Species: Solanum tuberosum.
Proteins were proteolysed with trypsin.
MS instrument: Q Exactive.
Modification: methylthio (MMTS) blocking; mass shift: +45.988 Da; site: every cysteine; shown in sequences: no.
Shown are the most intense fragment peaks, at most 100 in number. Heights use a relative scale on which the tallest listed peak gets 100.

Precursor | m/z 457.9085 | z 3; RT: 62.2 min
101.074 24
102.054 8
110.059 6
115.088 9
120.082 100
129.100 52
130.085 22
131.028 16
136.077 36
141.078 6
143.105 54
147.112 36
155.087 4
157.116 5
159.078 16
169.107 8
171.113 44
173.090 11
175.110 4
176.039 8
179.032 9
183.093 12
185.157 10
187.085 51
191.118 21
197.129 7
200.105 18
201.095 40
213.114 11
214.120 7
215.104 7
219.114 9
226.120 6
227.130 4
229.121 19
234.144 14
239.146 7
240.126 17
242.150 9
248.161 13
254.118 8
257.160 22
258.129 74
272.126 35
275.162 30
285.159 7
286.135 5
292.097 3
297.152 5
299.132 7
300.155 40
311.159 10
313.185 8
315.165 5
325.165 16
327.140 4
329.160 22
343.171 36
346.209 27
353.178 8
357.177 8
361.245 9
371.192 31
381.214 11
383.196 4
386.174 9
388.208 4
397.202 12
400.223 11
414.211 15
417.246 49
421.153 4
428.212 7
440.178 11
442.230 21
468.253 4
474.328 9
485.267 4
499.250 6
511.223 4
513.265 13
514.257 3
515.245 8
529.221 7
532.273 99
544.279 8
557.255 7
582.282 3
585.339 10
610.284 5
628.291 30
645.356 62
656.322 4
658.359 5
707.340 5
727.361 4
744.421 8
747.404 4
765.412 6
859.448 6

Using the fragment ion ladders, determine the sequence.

The neutral mass calculated from the precursor m/z 457.9085 and charge 3+ is 1370.704 Da.

Reading the y ions from the C-terminus, with water plus a proton (19.018) as the start:
y1 147.112: +128.094 = K
y3 346.209: +199.097 = a gap consistent with A + Q
y4 417.246: +71.037 = A
y5 532.273: +115.027 = D
y6 645.356: +113.083 = L/I
y7 744.421: +99.065 = V
y8 859.448: +115.027 = D
What is left from the last y ion to MH+: 512.26 = a stretch that the mass alone does not identify

b series | from N-terminus | start H+ (1.007):
b2 171.113: +170.106 = a gap consistent with A + V, or G + L/I
b3 300.155: +129.042 = E
b4 371.192: +71.037 = A
b5 442.230: +71.038 = A
b6 513.265: +71.035 = A
b7 628.291: +115.026 = D
b8 727.361: +99.070 = V

What the steps support is (170.106 Da)EAAADVLDA(199.097 Da)K; they leave the rest open. Read L as L or I.

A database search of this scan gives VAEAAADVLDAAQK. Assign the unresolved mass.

- VA: calculated 170.106, observed 170.106
- AQ: calculated 199.096, observed 199.097
The whole peptide comes to 1370.704 Da, against 1370.704 measured.

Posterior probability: 99%
Ion assignments: 532.273 is y5 | 258.129 is y5-NH3(2+) | 645.356 is y6 | 129.100 is y1-H2O | 417.246 is y4 | 171.113 is b2 | 300.155 is b3 | 147.112 is y1 | 272.126 is AEA internal | 371.192 is b4 | 628.291 is b7 | 346.209 is y3 | 257.160 is y2-H2O | 130.085 is y1-NH3 | 442.230 is b5 | 513.265 is b6 | 400.223 is y4-NH3 | 102.054 is imm(E) | 744.421 is y7 | 357.177 is AADV internal | 353.178 is b4-H2O | 515.245 is y5-NH3 | 214.120 is AAA internal | 859.448 is y8 | 610.284 is b7-H2O | 727.361 is b8 | 514.257 is y5-H2O